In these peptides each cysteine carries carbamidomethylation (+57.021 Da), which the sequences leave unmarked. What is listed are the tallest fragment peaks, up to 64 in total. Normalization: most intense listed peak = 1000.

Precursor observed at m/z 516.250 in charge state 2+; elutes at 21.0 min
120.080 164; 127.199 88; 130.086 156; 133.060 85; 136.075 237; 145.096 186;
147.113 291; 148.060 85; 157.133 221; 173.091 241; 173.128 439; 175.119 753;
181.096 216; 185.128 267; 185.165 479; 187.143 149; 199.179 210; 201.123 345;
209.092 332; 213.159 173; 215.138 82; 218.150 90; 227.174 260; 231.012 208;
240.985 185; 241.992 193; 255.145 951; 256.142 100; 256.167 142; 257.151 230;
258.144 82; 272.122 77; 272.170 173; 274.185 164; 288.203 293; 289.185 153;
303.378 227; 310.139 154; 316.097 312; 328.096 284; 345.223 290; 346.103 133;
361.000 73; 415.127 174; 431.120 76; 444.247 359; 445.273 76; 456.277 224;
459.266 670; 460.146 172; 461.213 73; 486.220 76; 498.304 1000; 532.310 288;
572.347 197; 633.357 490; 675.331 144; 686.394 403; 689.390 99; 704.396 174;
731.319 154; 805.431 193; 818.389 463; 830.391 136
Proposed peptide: (pyro)-QSM(ox)NLNAVR - very high
PTMs: cyclisation to pyroglutamate on the N-terminus and oxidation on M3
Theoretical neutral mass: 1030.4866 Da
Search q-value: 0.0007
Precursor neutral mass: 1030.485 Da
Residues whose order the peaks leave open: Q1-M3
Marked peaks: 175.119 -> y1; 274.185 -> y2; 328.096 -> b3-18; 345.223 -> y3; 346.103 -> b3; 459.266 -> y4; 460.146 -> b4; 572.347 -> y5; 686.394 -> y6

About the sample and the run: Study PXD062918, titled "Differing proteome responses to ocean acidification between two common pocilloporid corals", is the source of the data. The sample analysed here came from Stylophora pistillata. Sample details: material: whole body tissue; treatment: seawater pCO2 ~480 ppm (control); time: 62 days; medium: seawater at 28 C; method: Q Exactive HF, label-free. Digest: trypsin. MS2 fragmentation method: HCD.